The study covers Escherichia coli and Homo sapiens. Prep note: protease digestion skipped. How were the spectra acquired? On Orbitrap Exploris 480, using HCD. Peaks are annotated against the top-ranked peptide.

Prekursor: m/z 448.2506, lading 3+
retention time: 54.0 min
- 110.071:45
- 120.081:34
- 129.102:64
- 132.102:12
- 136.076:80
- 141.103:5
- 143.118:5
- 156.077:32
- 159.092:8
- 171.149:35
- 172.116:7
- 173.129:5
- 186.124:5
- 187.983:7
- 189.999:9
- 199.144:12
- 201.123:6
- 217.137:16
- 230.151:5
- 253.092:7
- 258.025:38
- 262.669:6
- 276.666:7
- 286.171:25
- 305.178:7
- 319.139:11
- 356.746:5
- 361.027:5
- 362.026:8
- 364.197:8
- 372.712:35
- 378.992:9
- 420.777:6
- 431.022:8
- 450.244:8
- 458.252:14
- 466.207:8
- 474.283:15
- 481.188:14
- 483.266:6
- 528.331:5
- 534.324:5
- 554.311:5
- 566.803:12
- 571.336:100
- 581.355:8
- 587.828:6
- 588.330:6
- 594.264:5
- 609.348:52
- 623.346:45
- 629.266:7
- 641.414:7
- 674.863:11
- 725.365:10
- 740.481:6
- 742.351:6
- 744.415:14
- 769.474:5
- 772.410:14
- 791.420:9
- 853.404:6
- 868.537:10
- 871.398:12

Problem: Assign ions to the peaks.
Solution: y4 (571.336); imm. Y (136.076); b6 (609.348); y10(2+) (623.346); y4(2+) (286.171); y3 (474.283); b7 (772.410); a7 (744.415); y1 (132.102); y6 (791.420); a6 (581.355); imm. W (159.092); b5(2+) (276.666); b6(2+) (305.178); y9(2+) 13C (588.330); y9(2+) (587.828); a2 (141.103); y4-17 (554.311)

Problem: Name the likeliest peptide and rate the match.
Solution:
  PARVQGYPWRL: 0.99

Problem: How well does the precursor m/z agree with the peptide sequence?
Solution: Theoretical m/z = 448.2508, thus error = -0.5 ppm.

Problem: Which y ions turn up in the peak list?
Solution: y1, y3, y4, y6, y9 and y10.

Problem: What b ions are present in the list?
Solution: b5, b6 and b7.

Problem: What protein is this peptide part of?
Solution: Nuclear receptor coactivator 7 (NCOA7, Q8NI08, Homo sapiens), residues 796 to 806.